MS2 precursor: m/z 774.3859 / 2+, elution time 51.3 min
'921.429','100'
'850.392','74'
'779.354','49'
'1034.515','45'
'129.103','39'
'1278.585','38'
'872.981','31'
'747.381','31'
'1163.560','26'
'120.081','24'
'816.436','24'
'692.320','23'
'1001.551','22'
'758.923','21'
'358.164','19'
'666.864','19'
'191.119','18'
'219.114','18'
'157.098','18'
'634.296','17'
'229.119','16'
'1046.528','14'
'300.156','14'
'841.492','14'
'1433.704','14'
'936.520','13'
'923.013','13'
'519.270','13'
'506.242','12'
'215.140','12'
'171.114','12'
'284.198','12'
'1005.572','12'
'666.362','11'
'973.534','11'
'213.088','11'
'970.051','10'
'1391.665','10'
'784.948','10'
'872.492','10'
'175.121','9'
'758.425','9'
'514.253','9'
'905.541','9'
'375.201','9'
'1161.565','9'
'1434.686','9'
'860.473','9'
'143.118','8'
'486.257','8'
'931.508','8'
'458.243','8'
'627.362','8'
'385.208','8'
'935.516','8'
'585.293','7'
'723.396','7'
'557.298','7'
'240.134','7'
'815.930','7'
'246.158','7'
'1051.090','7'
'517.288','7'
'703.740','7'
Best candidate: GVLDELAASWMERA - 99%
PTMs: none | Elemental formula: C67H106N18O22S | Calculated monoisotopic mass: 1546.7450 Da | Explained intensity: 47% | Bond coverage: 11 of 13 | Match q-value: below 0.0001 | Source protein: Phosphatase, YrbI family (DVU_1625, Q72BL0) | Species: Nitratidesulfovibrio vulgaris | Measured neutral mass: 1546.757 Da | Residues the ladder does not order: G1-V2, R13-A14
Explained peaks: a(2) (129.10), b(2) (157.10), int. LD (229.12), y(2) (246.16), int. LDE (358.16), y(3) (375.20), b(4) (385.21), a(5) (486.26), y(4) (506.24), b(5) (514.25), y(5) (692.32), y(6) (779.35), y(7) (850.39), y(8) (921.43), y(9) (1034.52), y(10) (1163.56), y(11) (1278.59), y(12) (1391.67)
Likely interfering peptide: ELGWKPSFTDIDAIIDSAWR (3+), giving y(1) (175.12), b(3) (300.16), y(4) (519.27), y(5) (634.30), y(6) (747.38), y(7) (860.47), y(8) (931.51), y(9) (1046.53), b(10) (1161.57)

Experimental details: Organisms in this study: Nitratidesulfovibrio vulgaris str. Hildenborough and Methanococcus maripaludis S2. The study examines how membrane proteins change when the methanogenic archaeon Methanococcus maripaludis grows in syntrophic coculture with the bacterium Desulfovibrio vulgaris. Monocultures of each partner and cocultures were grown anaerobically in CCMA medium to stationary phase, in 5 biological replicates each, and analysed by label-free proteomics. Peptides were generated by digestion with trypsin. Fragmentation: HCD; instrument: Orbitrap Exploris 480.